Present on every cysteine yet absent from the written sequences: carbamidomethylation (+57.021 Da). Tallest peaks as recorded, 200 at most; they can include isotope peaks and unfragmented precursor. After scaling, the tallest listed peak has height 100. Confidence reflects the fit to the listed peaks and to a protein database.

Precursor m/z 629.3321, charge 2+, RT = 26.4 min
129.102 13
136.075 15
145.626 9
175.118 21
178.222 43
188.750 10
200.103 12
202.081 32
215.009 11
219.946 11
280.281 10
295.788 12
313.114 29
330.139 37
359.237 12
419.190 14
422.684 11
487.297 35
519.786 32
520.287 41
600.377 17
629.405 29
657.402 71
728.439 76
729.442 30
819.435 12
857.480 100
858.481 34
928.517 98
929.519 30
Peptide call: SNQAEAGIQALR (0.99)
PTMs: none | Elemental formula: C51H88N18O19 | Matched intensity: 78% | Cleavages seen: 9 of 11 | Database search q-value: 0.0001 | From protein: Cell division protein FtsZ (ftsZ, I7GBM4) | Protein positions: 164-175 | Protein's organism: Mycolicibacterium smegmatis | Precursor neutral mass: 1256.650 Da
Labelled peaks:
ion	m/z
y1	175.118
int(QA)	200.103
b2	202.081
b3-NH3	313.114
b3	330.139
y3	359.237
y4	487.297
y10-H2O(2+)	519.786
y10-H2O(2+) M+1	520.287
y5	600.377
y6	657.402
y7	728.439
y7 M+1	729.442
y8	857.480
y8 M+1	858.481
y9	928.517
y9 M+1	929.519

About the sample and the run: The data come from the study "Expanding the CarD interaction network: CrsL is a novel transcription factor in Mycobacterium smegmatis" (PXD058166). Sample origin: Mycolicibacterium smegmatis. Sample details: material: cells; genotype: ApeB-FLAG; treatment: anhydrotetracycline induction; dose: 10 ng/mL anhydrotetracycline; time: stationary phase (24 h); medium: Middlebrook 7H9 with 0.2% glycerol and 0.05% Tween 80; extract: anti-FLAG immunoprecipitation eluate. The enzyme used for digestion was trypsin. Mass spectrometer: Orbitrap Fusion Lumos. Fragmentation method: HCD.